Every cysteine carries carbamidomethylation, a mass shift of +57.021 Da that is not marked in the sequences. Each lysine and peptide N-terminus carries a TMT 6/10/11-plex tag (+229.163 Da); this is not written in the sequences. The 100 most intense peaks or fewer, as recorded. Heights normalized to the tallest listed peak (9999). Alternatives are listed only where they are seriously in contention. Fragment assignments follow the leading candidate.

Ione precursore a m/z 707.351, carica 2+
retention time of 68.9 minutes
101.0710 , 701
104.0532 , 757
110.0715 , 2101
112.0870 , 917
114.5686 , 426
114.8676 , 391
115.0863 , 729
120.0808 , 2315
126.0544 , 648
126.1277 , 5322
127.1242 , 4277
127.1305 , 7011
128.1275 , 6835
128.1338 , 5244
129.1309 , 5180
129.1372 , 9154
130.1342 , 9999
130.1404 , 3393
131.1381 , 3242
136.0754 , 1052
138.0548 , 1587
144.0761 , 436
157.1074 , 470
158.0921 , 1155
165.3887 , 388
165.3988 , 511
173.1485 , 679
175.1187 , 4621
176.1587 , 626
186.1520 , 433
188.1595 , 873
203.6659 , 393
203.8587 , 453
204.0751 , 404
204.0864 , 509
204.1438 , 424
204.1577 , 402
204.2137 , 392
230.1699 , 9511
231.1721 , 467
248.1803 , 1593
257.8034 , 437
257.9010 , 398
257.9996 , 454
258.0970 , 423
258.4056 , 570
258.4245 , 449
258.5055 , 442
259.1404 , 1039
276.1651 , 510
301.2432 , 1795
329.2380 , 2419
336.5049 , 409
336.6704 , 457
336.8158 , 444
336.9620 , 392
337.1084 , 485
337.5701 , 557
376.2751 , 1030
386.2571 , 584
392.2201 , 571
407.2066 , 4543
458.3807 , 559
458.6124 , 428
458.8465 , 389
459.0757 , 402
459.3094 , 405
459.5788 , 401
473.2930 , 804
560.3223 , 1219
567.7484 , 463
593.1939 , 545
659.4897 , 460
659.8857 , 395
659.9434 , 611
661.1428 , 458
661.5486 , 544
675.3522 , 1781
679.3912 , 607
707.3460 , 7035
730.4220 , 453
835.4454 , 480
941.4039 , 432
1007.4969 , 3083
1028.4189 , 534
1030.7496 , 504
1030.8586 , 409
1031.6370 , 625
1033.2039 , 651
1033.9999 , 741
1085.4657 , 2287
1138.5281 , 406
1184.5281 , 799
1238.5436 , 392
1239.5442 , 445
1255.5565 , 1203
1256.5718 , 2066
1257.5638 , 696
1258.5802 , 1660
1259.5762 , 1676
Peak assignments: y1 +R (175.12); y2 +T (276.17); y3 +M (407.21); y8 (941.40); y10 +GS (1085.47); b1 +V (329.24); b2 +G (386.26); b3 +S (473.29); b4 +S (560.32); b6 +FQ (835.45); b8 +GD (1007.50); b9 +M (1138.53); y1-H2O (157.11); y1-NH3 (158.09); y2-NH3 (259.14); a1 (301.24); immonium Q (101.07); immonium M (104.05); immonium R-NH3 (112.09); immonium F (120.08); tag ion (230.17); reporter ion (126.13); reporter ion (127.12); reporter ion (127.13); reporter ion (128.13); reporter ion (128.13); reporter ion (129.13); reporter ion (129.14); reporter ion (130.13); reporter ion (130.14); reporter ion (131.14); tag ion isotope (231.17)
Top hit: VGSSFQGDMTR
Assignment confidence: high
Competing matches: none close
PTMs: only the fixed ones; Explained intensity: 66%; Cleavages seen: 8 of 10; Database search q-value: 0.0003; Species: Mus musculus; Residues the ladder does not order: F5-Q6, G7-D8

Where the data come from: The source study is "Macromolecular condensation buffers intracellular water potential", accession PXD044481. Source species: Mus musculus. Sample conditions: material: primary lung fibroblasts; tmt channels: control, hypoosmotic, hyperosmotic, low temperature, high temperature (duplicates) mixed in one run. Peptides were generated by digestion with trypsin. Fragmentation by HCD; spectra measured on Q Exactive.